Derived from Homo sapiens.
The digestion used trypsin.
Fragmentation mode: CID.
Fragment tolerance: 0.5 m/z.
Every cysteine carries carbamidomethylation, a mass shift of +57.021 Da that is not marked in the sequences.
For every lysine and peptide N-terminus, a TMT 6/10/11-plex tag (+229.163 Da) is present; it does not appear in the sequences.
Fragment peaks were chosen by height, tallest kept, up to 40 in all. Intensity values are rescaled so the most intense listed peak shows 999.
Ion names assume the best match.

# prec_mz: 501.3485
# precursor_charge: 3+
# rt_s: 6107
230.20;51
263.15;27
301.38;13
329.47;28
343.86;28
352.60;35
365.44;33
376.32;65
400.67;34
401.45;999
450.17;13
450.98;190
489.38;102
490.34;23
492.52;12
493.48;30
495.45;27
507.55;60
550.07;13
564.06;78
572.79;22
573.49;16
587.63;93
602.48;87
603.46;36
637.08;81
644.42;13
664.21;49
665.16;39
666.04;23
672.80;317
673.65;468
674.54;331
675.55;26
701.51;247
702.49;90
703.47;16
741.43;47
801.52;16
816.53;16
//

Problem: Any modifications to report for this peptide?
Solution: None to report.

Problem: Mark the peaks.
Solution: 376.32: y1 +K, 489.38: y2 +L, 602.48: y3 +L, 701.51: y4 +V, 816.53: y5 +D, 587.63: y6(2+) +K, 343.86: b2(2+) +VK, 801.52: b3 +D, 401.45: b3(2+), 450.98: b4(2+) +V, 507.55: b5(2+) +L, 564.06: b6(2+) +L, 490.34: y2 13C, 603.46: y3 13C, 702.49: y4 13C

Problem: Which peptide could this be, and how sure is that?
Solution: VKDVLLK
Estimated probability: 0.99

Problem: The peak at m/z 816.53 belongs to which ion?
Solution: m/z: 816.53 | Ion: y5 | Description: the last 5 residues (DVLLK), charge 1+

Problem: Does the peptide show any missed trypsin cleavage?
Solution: It contains 1, located after K2.